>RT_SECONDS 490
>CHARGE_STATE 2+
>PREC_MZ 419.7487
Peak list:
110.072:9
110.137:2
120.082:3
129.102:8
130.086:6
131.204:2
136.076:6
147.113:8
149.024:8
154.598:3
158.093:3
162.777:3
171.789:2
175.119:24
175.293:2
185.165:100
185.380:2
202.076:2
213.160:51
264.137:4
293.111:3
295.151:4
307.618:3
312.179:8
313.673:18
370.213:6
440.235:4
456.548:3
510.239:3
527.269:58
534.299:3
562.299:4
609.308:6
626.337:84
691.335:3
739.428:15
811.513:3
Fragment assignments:
- H immonium, 110.072
- y1-NH3, 158.093
- y1, 175.119
- a2, 185.165
- b2, 213.160
- y4^2+, 264.137
- y2-NH3, 295.151
- y2, 312.179
- y5^2+, 313.673
- y6^2+, 370.213
- y3, 440.235
- y4-NH3, 510.239
- y4, 527.269
- y5-NH3, 609.308
- y5, 626.337
- y6, 739.428
Sequences that fit:
#1 VLVSQHR	99%
Modified residues: none | Calculated monoisotopic mass: 837.4821 Da | Precursor error: +0.9 ppm | Intensity explained: 83% | Backbone bonds with an ion: 6 of 6 | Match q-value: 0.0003 | From protein: Complement C4 (LOC106573398, A0ABM3EVL7) | Residues: 118-124 | Species: Salmo salar | Measured neutral mass: 837.483 Da

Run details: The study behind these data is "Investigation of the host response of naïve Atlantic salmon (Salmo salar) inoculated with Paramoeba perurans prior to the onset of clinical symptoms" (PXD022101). Taxonomy: Salmo salar. The sample: material: blood serum. enzyme=trypsin. Peptides were fragmented with HCD and the spectra were recorded on Q Exactive.